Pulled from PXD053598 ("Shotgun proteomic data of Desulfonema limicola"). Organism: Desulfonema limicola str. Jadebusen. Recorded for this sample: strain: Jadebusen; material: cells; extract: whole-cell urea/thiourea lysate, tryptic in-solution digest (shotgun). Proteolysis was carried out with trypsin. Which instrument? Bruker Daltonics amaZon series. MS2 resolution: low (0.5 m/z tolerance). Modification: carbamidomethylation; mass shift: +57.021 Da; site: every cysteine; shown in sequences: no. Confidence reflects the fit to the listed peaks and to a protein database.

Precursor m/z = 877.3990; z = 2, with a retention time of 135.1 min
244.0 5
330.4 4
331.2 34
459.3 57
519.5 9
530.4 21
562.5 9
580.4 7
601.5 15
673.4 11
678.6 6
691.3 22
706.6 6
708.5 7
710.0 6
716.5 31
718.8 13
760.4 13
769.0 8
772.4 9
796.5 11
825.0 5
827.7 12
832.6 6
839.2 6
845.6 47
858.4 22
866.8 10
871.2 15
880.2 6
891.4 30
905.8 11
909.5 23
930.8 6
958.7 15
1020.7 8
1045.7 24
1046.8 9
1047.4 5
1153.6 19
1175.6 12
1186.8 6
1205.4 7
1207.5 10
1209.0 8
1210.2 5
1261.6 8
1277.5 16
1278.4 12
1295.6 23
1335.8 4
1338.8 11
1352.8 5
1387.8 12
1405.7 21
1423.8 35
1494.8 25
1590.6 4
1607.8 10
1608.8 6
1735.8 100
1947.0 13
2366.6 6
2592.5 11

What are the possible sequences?
SMTMEESIEDAAGAALK, probability 99%

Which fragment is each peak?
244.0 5 n/a
330.4 4 n/a
331.2 34 y(3)
459.3 57 y(5)
519.5 9 n/a
530.4 21 y(6)
562.5 9 b(5)-H2O
580.4 7 b(5)
601.5 15 y(7)
673.4 11 n/a
678.6 6 n/a
691.3 22 b(6)-H2O
706.6 6 n/a
708.5 7 n/a
710.0 6 n/a
716.5 31 y(8)
718.8 13 n/a
760.4 13 n/a
769.0 8 n/a
772.4 9 n/a
796.5 11 b(7)
825.0 5 y(16)-H2O(2+)
827.7 12 n/a
832.6 6 n/a
839.2 6 n/a
845.6 47 y(9)
858.4 22 n/a
866.8 10 n/a
871.2 15 n/a
880.2 6 n/a
891.4 30 b(8)-H2O
905.8 11 n/a
909.5 23 b(8)
930.8 6 n/a
958.7 15 y(10)
1020.7 8 b(9)-H2O
1045.7 24 y(11)
1046.8 9 y(11) iso1
1047.4 5 n/a
1153.6 19 b(10)
1175.6 12 n/a
1186.8 6 n/a
1205.4 7 n/a
1207.5 10 n/a
1209.0 8 n/a
1210.2 5 n/a
1261.6 8 n/a
1277.5 16 b(12)-H2O
1278.4 12 b(12)-H2O iso1
1295.6 23 b(12)
1335.8 4 n/a
1338.8 11 n/a
1352.8 5 b(13)
1387.8 12 n/a
1405.7 21 b(14)-H2O
1423.8 35 b(14)
1494.8 25 b(15)
1590.6 4 n/a
1607.8 10 b(16)
1608.8 6 b(16) iso1
1735.8 100 n/a
1947.0 13 n/a
2366.6 6 n/a
2592.5 11 n/a

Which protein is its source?
Quinone interacting membrane bound oxidoreductase, subunit B (qmoB, A0A975GFQ6), residues 522 to 538.